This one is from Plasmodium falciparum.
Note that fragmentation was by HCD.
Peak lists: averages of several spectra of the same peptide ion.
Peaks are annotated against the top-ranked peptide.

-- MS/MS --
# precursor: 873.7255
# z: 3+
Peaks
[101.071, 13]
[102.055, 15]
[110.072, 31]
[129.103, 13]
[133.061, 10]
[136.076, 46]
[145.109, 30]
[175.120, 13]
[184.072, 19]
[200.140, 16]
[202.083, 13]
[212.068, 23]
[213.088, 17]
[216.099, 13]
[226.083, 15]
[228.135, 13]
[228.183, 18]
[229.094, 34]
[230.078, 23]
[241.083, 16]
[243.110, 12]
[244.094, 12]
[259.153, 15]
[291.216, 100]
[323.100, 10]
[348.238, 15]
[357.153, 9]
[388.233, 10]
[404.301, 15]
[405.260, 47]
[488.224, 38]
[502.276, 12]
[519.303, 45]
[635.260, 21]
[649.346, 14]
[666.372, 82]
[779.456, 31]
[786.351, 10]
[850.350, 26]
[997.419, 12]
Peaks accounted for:
  291.216 y1
  405.260 y2
  519.303 y3
  666.372 y4
  779.456 y5
  259.153 b1
  488.224 b3
  635.260 b4
  850.350 b6
  997.419 b7
  388.233 y2-NH3
  502.276 y3-NH3
  649.346 y4-NH3
  786.351 b6-CH4SO
  202.083 int ND-CO
  216.099 int TN
  226.083 int EN-H2O
  229.094 int NN
  230.078 int ND
  243.110 int NQ
  244.094 int EN
  357.153 int NNQ
  101.071 Imm-Q
  102.055 Imm-E
  145.109 intact tag
Best candidate: [+144.1021]-NNDM[+15.9949]TNFNDEENNQIFNNK[+144.1021]
Confidence in the match: very high
Not ruled out: none
Formula: C102[13C]6H163N31[15N]2O41S | Calculated monoisotopic mass: 2618.1547 Da | Bond coverage: 10 of 18